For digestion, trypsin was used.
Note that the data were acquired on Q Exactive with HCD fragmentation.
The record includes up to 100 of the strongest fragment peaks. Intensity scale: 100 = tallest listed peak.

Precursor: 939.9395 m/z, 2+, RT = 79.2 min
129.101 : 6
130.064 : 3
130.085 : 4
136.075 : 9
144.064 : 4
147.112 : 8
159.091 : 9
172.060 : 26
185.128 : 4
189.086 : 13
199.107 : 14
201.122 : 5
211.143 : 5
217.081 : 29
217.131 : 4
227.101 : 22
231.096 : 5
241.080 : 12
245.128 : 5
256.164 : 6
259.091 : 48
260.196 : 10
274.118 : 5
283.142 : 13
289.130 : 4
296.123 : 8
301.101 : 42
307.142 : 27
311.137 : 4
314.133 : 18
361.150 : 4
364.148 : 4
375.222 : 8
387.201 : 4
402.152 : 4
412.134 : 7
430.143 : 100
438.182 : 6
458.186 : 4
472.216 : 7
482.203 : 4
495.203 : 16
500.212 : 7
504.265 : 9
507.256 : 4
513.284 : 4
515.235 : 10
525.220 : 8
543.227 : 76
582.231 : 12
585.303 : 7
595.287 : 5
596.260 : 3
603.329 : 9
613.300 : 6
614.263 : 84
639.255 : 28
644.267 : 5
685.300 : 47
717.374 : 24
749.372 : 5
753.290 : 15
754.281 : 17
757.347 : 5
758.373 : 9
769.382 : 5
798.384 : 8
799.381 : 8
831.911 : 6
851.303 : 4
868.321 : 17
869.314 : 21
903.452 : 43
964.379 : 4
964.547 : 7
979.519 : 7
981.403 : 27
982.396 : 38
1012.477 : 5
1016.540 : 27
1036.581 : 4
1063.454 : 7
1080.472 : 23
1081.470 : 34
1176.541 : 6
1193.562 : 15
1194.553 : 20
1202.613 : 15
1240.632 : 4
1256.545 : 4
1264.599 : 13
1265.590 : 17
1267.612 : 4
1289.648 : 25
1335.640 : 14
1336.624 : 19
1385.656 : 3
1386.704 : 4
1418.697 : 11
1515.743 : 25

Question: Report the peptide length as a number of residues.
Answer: Peptide length = 15 residues.

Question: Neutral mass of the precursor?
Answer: Mass (neutral) 1877.864 Da, computed as (m/z − 1.00728) × 2.

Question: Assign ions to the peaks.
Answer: y1 at 147.11, y2 at 260.20, y3 at 375.22, y4 at 504.27, y5 at 603.33, y6 at 717.37, y7 at 903.45, y8 at 1016.54, y9 at 1202.61, y10 at 1289.65, y11 at 1418.70, y12 at 1515.74, y12^2+ at 758.37, y13^2+ at 831.91, b2 at 217.08, b3 at 364.15, y1-H2O at 129.10, y1-NH3 at 130.09, y12-H2O^2+ at 749.37, a2 at 189.09, internal PES-H2O at 296.12, internal PES at 314.13, internal SWL at 387.20, internal NVED at 458.19, internal PESW at 500.21, internal LWNV at 513.28, immonium W at 159.09

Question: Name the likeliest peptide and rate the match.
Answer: SEFPESWLWNVEDLK
Assignment confidence: probable

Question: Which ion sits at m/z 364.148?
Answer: m/z 364.148, ion b3, the first 3 residues (SEF), charge 1+.

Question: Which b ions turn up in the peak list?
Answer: b2 and b3.